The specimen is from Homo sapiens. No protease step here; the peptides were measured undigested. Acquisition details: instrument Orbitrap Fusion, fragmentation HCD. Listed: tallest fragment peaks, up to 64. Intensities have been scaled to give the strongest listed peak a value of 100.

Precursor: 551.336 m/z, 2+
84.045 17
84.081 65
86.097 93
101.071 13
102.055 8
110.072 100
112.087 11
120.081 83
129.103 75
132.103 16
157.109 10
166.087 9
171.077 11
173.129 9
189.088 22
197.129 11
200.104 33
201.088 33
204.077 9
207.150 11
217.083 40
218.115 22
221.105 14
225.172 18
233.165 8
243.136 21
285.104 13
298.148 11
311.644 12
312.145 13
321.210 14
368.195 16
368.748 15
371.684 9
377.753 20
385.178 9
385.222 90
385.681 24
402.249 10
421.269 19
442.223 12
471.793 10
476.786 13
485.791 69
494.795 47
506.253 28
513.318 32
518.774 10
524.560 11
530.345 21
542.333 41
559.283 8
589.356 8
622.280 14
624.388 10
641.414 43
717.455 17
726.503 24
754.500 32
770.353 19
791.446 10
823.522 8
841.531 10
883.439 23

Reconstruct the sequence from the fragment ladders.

The 2+ precursor at m/z 551.336 corresponds to a neutral mass of 1100.657 Da.

y series | from C-terminus | start H2O + H+ (19.018):
y1 132.103: +113.085 = L/I
y(n) 589.356: +457.253 = a gap that this step does not resolve
y(n) 717.455: +128.099 = K
Subtract the last y ion from the whole peptide (MH+): 384.21 = a gap that this step does not resolve

Start at 1.007 (a proton) and follow the b series from the N-terminus:
b(n) 385.222: +384.215 = a gap that this step does not resolve
b(n) 513.318: +128.096 = K
b(n) 641.414: +128.096 = K
b(n) 754.500: +113.086 = L/I
b(n) 841.531: +87.031 = S
From the final b ion to the whole peptide (MH+ minus water): 242.12 = tentatively E + L/I, or K + N, order unknown

Between the cleavages of b 841.531 and y 132.103, by the precursor mass: 129.04 = E

So far the sequence reads (384.215 Da)KKLSEL, with masses in place of the unread parts. Each L may be isoleucine.

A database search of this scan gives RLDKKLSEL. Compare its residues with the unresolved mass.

RLD weighs 384.212, for the gap of 384.215.
Peptide mass: 1100.655 Da (calculated).

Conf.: 99%
Explained peaks:
84.045  E-H2O immonium
84.081  K-NH3 immonium
86.097  L/I immonium
102.055  E immonium
112.087  R-NH3 immonium
132.103  y1
243.136  y2-H2O
321.210  b5^2+
368.195  b3-NH3
368.748  b6-H2O^2+
377.753  b6^2+
385.222  b3
421.269  b7^2+
476.786  b8-H2O^2+
485.791  b8^2+
513.318  b4
542.333  parent-H2O^2+
589.356  y5
624.388  b5-NH3
641.414  b5
717.455  y6
726.503  a6
754.500  b6
823.522  b7-H2O
841.531  b7